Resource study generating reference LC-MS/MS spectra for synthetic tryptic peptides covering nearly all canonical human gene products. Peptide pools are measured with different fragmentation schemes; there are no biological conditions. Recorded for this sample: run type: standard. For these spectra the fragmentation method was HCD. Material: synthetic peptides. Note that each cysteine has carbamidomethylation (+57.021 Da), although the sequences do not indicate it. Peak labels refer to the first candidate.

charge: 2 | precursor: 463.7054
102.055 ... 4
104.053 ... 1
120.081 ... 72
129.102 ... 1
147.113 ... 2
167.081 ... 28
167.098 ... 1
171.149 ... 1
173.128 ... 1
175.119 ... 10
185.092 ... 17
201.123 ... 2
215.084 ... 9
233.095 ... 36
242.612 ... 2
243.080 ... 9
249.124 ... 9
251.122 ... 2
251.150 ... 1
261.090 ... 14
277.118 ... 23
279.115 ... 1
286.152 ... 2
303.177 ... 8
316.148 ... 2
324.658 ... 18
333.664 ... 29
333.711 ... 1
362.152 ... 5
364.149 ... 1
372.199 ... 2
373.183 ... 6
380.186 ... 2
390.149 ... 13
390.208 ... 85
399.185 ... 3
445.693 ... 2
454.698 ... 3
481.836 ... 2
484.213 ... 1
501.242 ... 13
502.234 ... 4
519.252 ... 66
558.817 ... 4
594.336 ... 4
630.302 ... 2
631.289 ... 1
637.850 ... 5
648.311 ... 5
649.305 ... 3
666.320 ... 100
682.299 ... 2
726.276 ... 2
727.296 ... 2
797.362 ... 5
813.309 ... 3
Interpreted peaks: 102.055 = a1; 104.053 = M immonium; 120.081 = F immonium; 175.119 = y1; 233.095 = a2; 243.080 = b2-H2O; 249.124 = int. FE-CO; 251.122 = y4-H2O^2+; 261.090 = b2; 277.118 = int. FE; 279.115 = int. MF; 286.152 = y2-NH3; 303.177 = y2; 324.658 = y5-H2O^2+; 333.664 = y5^2+; 364.149 = int. FES; 372.199 = y3-H2O; 373.183 = y3-NH3; 390.149 = b3-H2O; 390.208 = y3; 399.185 = y6^2+; 454.698 = parent-H2O^2+; 501.242 = y4-H2O; 519.252 = y4; 648.311 = y5-H2O; 666.320 = y5; 797.362 = y6
Best hit: EMFESQR - high
Molecular formula: C38H59N11O14S; Monoisotopic mass: 925.3964 Da; Stretches of unproven order: none